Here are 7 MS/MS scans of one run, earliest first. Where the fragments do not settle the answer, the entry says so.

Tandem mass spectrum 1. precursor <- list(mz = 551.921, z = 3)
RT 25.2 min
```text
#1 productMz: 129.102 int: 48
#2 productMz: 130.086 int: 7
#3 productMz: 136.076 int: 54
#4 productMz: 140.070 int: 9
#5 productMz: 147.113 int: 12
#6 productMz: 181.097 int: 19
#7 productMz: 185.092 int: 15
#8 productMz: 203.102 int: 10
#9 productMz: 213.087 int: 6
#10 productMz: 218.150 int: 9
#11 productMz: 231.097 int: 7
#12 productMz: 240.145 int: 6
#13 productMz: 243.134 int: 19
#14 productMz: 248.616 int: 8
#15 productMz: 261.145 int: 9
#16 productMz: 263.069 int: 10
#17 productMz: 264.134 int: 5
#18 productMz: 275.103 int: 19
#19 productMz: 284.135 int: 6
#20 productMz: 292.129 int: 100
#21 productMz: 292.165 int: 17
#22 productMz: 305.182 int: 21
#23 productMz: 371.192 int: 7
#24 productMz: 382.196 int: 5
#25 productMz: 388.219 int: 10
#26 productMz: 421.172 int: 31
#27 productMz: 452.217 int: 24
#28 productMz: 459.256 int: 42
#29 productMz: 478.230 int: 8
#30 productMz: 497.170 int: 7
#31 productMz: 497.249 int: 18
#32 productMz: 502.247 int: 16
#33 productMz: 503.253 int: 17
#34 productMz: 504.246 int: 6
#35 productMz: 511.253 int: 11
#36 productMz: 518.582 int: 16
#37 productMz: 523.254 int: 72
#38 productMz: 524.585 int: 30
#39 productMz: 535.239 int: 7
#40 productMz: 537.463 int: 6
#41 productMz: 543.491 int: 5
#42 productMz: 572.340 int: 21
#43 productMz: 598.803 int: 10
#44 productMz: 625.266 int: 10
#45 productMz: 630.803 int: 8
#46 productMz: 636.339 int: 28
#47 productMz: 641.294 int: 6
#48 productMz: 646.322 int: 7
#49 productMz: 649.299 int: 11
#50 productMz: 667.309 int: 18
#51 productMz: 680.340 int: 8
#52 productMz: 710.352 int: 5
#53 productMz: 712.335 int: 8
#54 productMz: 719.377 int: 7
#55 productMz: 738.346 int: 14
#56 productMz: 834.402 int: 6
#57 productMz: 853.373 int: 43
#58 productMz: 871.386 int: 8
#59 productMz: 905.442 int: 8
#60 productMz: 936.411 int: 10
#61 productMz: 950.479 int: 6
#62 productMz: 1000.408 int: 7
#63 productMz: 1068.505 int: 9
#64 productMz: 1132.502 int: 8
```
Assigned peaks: y5 = 523.254, imm. Y = 136.076, y1-H2O = 129.102, b7-H2O = 853.373, y5-CH4SO = 459.256, y6 = 636.339, y4 = 452.217, y6-CH4SO = 572.340, y3 = 305.182, b5-H2O = 667.309, b6-H2O = 738.346, y1 = 147.113, y4-CH4SO = 388.219, a2 = 203.102, y11-CH4SO²⁺ = 598.803, y2 = 218.150, y10-CH4SO = 1068.505, y10 = 1132.502, b7 = 871.386, y11²⁺ = 630.803, y12²⁺ = 712.335, internal-KYAD = 478.230, y9-CH4SO = 905.442, b8-H2O = 1000.408, y1-NH3 = 130.086, y7-CH4SO = 719.377, internal-YADM[Oxidation] = 497.170, b2 = 231.097, b2-H2O = 213.087, b4-H2O = 504.246, y8-CH4SO = 834.402
Best hit: ETYKYADM[Oxidation]LAM[Oxidation]SAK
Reliability: 99%
Species: Escherichia coli
Residues whose order the peaks leave open: E1-T2, Y5-D7

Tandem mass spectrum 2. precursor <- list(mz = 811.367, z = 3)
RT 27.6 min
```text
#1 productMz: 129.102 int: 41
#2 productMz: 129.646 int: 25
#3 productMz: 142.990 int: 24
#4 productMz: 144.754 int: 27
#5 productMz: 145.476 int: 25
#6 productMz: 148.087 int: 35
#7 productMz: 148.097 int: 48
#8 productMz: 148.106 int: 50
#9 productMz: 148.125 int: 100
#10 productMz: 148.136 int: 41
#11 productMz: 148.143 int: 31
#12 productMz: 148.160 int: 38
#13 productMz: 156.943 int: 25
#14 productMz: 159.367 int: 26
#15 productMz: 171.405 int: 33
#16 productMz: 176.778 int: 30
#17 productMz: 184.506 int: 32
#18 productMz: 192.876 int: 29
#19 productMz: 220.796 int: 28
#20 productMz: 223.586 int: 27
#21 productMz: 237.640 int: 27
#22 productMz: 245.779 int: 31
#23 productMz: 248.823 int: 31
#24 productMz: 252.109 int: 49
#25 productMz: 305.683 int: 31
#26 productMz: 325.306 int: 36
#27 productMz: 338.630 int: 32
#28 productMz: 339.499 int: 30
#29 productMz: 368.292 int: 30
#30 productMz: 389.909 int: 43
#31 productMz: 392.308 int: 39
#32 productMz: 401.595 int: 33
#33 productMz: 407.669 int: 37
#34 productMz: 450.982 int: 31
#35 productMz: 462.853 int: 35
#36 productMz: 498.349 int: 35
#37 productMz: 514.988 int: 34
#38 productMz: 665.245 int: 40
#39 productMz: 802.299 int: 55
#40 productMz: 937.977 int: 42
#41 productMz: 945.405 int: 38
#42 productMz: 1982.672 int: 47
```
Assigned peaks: b6 = 802.299, b2 = 252.109, y1-H2O = 129.102
Best hit: HNEEYEKIEGC[Carbamidomethyl]DDGVIM[Oxidation]HLK
Reliability: 60%

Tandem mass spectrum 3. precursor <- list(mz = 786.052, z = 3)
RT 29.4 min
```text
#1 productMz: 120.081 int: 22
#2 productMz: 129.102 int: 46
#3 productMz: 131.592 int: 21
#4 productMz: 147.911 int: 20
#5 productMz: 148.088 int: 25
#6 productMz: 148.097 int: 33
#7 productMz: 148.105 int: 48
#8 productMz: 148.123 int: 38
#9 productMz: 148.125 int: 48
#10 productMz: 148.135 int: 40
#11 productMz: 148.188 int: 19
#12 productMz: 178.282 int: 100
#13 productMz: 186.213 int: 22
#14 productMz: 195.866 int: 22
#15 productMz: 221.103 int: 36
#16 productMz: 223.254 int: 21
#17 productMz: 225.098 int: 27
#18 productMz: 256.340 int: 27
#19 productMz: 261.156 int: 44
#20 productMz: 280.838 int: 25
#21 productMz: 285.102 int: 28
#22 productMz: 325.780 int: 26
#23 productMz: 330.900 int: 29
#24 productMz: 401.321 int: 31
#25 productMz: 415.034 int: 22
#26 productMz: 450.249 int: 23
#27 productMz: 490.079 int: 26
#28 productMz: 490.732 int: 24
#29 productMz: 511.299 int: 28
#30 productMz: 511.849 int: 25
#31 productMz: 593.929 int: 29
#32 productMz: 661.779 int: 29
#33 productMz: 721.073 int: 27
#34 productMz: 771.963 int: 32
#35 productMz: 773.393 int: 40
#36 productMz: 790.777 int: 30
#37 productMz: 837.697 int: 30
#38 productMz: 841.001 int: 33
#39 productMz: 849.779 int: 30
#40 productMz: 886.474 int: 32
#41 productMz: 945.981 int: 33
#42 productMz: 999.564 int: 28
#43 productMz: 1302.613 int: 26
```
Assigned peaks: y1-H2O = 129.102, y2 = 261.156, y6 = 773.393, b2-CH4SO = 221.103, y7 = 886.474, y4 = 511.299, y8 = 999.564, b2 = 285.102, imm. F = 120.081
Best hit: M[Oxidation]HEHATKFETEIIFDHINK
Reliability: 90%
Species: Escherichia coli
Residues whose order the peaks leave open: M1-H2, E3-E11, F14-D15, H16-I17, N18-K19

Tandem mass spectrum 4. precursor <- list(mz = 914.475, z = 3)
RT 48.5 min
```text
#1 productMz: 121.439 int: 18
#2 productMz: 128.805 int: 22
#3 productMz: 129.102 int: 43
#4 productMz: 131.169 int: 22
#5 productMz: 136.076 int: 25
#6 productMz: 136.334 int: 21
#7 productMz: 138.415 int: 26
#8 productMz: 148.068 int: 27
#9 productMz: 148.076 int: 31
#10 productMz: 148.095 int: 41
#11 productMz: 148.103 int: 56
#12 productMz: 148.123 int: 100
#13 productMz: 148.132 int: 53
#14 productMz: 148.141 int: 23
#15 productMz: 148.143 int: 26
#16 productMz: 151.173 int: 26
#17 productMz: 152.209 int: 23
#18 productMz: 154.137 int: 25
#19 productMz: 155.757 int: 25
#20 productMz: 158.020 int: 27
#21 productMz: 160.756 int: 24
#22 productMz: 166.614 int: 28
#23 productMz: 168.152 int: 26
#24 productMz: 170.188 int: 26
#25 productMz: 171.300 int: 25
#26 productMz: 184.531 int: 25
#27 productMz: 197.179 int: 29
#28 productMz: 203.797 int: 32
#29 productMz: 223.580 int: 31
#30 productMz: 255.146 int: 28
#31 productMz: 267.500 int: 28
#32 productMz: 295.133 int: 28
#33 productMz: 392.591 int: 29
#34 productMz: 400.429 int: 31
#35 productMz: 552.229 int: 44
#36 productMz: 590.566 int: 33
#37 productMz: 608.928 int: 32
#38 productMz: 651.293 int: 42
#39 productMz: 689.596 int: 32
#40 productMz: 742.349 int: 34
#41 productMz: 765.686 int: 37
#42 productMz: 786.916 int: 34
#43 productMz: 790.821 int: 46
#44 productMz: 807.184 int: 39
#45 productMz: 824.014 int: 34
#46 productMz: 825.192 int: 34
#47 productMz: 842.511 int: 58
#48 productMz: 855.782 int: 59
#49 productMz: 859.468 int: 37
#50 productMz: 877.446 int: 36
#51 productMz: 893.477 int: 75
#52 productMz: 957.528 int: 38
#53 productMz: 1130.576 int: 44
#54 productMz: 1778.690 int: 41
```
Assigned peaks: y8 = 842.511, y17²⁺ = 859.468, b8 = 877.446, y15-NH3²⁺ = 786.916
Best hit: IPADHMVLM[Oxidation]AGFTAGNEKGELVVLGR
Reliability: 40%
Also possible: IPADHM[Oxidation]VLMAGFTAGNEKGELVVLGR (prob. 15%)
The fragments leave the site open.

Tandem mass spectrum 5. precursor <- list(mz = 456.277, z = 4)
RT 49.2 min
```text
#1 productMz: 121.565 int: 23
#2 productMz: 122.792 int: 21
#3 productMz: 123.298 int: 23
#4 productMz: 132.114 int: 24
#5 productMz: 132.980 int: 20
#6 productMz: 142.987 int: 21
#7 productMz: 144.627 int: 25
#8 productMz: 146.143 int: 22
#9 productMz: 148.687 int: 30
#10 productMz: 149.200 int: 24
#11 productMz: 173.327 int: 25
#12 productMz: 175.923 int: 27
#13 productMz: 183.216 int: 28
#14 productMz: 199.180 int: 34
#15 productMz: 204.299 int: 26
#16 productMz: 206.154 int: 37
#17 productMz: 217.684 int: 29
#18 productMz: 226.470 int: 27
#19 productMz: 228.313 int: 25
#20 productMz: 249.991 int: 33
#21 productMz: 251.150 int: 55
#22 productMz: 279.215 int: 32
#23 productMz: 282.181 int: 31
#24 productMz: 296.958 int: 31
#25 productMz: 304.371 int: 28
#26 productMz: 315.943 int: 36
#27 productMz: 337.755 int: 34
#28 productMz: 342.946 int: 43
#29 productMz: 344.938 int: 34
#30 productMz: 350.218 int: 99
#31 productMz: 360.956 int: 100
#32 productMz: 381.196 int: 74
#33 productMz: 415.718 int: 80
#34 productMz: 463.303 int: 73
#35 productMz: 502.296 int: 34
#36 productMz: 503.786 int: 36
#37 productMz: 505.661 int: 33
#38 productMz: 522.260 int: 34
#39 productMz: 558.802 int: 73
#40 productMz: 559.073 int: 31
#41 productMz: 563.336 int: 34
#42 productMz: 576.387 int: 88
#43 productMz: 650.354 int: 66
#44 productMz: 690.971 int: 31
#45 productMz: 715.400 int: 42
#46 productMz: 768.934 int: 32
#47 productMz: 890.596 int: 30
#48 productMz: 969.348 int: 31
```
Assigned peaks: b3 = 350.218, b5 = 576.387, y6-H2O²⁺ = 381.196, y9-NH3²⁺ = 558.802, b4 = 463.303, y5 = 650.354, y6-CH4SO = 715.400, y4 = 522.260
Best hit: VIHILIQLIEKEM[Oxidation]VK
Reliability: 90%
Species: Escherichia coli
Residues whose order the peaks leave open: V1-H3, I6-E10, E12-K15

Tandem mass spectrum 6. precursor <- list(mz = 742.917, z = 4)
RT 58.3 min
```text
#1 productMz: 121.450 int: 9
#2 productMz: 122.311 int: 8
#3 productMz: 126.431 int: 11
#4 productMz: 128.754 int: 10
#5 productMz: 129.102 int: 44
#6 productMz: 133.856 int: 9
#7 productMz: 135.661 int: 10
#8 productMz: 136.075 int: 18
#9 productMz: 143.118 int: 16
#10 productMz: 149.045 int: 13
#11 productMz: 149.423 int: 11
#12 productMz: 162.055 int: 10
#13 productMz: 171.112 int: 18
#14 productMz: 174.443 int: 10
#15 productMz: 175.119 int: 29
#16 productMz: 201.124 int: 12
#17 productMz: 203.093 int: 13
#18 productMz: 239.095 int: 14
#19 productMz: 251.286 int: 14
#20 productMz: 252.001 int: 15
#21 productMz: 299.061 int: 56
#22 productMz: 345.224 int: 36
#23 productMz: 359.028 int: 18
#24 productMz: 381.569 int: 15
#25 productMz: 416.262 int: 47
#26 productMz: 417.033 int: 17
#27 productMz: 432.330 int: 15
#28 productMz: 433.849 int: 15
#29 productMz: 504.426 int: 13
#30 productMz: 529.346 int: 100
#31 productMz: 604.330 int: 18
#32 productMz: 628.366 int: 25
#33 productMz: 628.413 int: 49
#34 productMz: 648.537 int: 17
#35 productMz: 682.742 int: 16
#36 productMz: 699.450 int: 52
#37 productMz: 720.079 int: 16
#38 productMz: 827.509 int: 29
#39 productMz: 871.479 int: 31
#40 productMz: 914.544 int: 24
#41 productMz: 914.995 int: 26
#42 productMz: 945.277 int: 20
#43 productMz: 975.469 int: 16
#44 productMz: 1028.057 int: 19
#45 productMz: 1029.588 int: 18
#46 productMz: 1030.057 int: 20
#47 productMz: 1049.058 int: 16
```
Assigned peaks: y5 = 529.346, y7 = 699.450, y6 = 628.413, y4 = 416.262, y3 = 345.224, y17²⁺ = 871.479, y1 = 175.119, y9 = 827.509, b6 = 628.366, y10 = 914.544, b20²⁺ = 1028.057, internal-AV = 171.112, y22-H2O²⁺ = 1049.058, internal-AV-CO = 143.118, internal-SL = 201.124
Best hit: TDKIAVLLGGTSAEREVSLNSGAAVLAGLR
Reliability: 90%
Species: Escherichia coli
Residues whose order the peaks leave open: T1-V6, L7-A13, E14-N20, G22-A23, G28-L29

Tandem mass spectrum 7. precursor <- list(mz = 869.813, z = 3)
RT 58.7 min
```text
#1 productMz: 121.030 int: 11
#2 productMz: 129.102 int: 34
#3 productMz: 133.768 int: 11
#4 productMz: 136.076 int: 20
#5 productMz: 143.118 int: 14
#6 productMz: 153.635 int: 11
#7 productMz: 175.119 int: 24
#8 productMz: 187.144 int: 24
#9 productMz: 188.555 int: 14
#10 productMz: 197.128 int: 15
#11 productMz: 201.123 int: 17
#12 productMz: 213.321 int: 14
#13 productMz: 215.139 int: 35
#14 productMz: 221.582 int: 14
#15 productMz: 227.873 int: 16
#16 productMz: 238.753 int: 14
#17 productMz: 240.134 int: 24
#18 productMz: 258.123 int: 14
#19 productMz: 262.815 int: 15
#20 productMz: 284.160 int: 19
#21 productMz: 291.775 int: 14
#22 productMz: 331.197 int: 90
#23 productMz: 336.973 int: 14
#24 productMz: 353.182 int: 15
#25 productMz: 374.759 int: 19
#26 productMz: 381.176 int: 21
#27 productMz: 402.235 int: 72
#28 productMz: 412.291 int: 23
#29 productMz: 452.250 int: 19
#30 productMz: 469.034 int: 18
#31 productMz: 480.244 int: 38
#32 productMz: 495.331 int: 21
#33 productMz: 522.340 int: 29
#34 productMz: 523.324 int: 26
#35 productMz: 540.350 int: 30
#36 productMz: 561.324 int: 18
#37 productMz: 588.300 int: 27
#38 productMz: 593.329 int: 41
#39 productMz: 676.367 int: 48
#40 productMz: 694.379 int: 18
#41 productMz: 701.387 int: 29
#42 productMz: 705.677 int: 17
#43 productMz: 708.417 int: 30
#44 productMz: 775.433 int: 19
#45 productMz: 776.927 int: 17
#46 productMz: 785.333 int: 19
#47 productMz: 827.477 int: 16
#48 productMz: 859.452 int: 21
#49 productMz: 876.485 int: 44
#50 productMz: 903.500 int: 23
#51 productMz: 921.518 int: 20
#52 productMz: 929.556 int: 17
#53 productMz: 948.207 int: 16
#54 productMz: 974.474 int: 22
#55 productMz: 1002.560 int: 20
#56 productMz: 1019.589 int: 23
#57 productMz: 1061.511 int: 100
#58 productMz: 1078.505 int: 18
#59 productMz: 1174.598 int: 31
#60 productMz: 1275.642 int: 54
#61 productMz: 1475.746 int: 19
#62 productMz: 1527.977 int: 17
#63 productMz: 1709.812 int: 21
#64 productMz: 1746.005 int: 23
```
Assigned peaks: y11 = 1061.511, y3 = 331.197, y4 = 402.235, y13 = 1275.642, internal-PPDAVL = 593.329, internal-PPDAV = 480.244, internal-LT = 215.139, y1-H2O = 129.102, y12 = 1174.598, b5 = 540.350, b14-H2O²⁺ = 708.417, y7 = 701.387, b5-H2O = 522.340, y6 = 588.300, b5-NH3 = 523.324, b2-NH3 = 240.134, internal-LT-CO = 187.144, b10 = 1019.589, b9-NH3 = 903.500, internal-KVAL = 412.291, y10 = 974.474, y9 = 859.452, internal-PPDA = 381.176, b10-NH3 = 1002.560, y15 = 1475.746, b9-NH3²⁺ = 452.250, internal-TV = 201.123, internal-LT-H2O = 197.128
Best hit: QKVALPPDAVLTVTLSDASLADAPSK
Reliability: 90%
Species: Escherichia coli
Residues whose order the peaks leave open: Q1-L5, P6-V10, T12-V13, A18-S19, A21-D22, P24-K26

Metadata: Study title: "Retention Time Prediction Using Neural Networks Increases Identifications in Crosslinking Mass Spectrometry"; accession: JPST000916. Derived from Escherichia coli. The study develops a neural network (xiRT) to predict chromatographic retention times of crosslinked peptides and uses them to rescore crosslink identifications. Data come from a DSS-crosslinked E. coli lysate separated by SEC, SCX, hSAX and reversed-phase chromatography, and from a crosslinked Fanconi anaemia monoubiquitin ligase complex separated by SCX and reversed phase. The sample: material: Fanconi anaemia monoubiquitin ligase complex; extract: SCX fractionation; fraction: SCX 25 to 28. The proteins had been digested by trypsin. Tandem mass spectra were obtained on Q Exactive.